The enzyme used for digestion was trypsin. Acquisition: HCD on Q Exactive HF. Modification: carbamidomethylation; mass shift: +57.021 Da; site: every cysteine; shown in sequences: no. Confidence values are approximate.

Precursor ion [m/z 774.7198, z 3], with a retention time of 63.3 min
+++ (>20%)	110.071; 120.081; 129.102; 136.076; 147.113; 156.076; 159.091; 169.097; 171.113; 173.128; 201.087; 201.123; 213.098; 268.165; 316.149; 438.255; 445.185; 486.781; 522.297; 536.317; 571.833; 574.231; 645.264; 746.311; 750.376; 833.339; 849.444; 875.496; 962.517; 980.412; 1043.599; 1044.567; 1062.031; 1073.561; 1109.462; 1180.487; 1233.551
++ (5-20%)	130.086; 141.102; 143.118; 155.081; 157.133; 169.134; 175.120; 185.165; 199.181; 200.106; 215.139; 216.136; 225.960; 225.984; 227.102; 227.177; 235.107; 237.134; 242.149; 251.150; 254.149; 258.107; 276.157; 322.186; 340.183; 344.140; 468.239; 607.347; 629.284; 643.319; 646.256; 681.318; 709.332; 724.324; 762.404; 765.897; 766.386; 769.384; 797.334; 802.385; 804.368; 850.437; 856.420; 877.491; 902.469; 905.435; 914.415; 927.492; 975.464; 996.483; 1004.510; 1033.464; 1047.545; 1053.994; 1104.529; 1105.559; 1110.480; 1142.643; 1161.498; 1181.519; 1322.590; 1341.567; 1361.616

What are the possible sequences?
LAHLTPELPAVAEFSTAETMGH (prob. 99%)

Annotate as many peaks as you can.
y1 +H (156.076), y2 +G (213.098), y3 +M (344.140), y4 +T (445.185), y5 +E (574.231), y6 +A (645.264), y7 +T (746.311), y8 +S (833.339), y9 +F (980.412), y10 +E (1109.462), y11 +A (1180.487), y14(2+) +PAV (724.324), b3 +LAH (322.186), b5 +LT (536.317), b7 +PE (762.404), b8 +L (875.496), b8(2+) (438.255), b9(2+) +P (486.781), b10 +A (1043.599), b10(2+) (522.297), b11 +V (1142.643), b11(2+) (571.833), b12(2+) +A (607.347), a2 (157.133), AVA internal (242.149), PAV internal (268.165), PEL internal (340.183), imm(H) (110.071), imm(F) (120.081)

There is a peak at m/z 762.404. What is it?
What appears at m/z 762.404 is b7, namely the first 7 residues (LAHLTPE), charge 1+.

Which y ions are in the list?
y1, y2, y3, y4, y5, y6, y7, y8, y9, y10, y11 and y14.

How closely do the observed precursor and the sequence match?
The calculated m/z comes out at 774.7193, for an error of +0.6 ppm.

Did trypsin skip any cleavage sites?
It has none.